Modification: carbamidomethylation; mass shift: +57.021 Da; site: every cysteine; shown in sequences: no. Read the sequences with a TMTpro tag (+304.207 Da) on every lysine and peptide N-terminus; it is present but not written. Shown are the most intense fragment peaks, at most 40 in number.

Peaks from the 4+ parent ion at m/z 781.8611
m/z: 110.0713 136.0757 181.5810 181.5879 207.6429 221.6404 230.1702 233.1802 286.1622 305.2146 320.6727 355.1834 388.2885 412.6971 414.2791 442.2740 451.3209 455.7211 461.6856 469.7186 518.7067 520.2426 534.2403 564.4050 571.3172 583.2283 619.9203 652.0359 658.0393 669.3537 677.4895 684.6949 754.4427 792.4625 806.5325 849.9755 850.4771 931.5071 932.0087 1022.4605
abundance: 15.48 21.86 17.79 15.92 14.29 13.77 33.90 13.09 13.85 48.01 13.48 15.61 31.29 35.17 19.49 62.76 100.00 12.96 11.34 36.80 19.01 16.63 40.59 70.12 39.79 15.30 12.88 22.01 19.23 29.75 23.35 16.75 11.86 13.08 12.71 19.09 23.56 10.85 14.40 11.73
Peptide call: HES(+79.97)S(+79.97)DNEYDDDDKEIIK, probability 0.99
Calculated monoisotopic mass: 3123.4144 Da
Precursor error: +0.3 ppm
Share of listed intensity explained: 60%
Bonds covered: 10 of 16
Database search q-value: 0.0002
Protein: Uncharacterized protein (PF3D7_1312800, Q8IEJ4)
Species: Plasmodium falciparum
Residues whose order the peaks leave open: S3-E7
Interpreted peaks:
451.3209 y1
564.4050 y2
677.4895 y3
806.5325 y4
619.9203 y5^2
792.4625 y8^2
849.9755 y9^2
931.5071 y10^2
442.2740 b1
221.6404 b1^2
571.3172 b2
286.1622 b2^2
320.6727 b3-H3PO4^2
461.6856 b5-H3PO4^2
518.7067 b6-H3PO4^2
583.2283 b7-H3PO4^2
414.2791 a1
110.0713 immonium H
136.0757 immonium Y
305.2146 whole tag
850.4771 y9^2+i
932.0087 y10^2+i

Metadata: Sample source (organism): Plasmodium falciparum 3D7. Conditions of this sample: strain: 3D7; material: schizonts; treatment: compound 2 for 2 h then washout for 15 min; extract: phosphopeptides (SMOAC TiO2 and Fe-NTA), high pH reversed-phase fraction; tmt mix: PKG-GFP control, pkg T695A and pkg T695E lines (rapamycin treated), 3 biological x 2 technical replicates; fraction: 4. Enzymatic digestion was performed using trypsin. Instrument = Orbitrap Eclipse; fragmentation = HCD.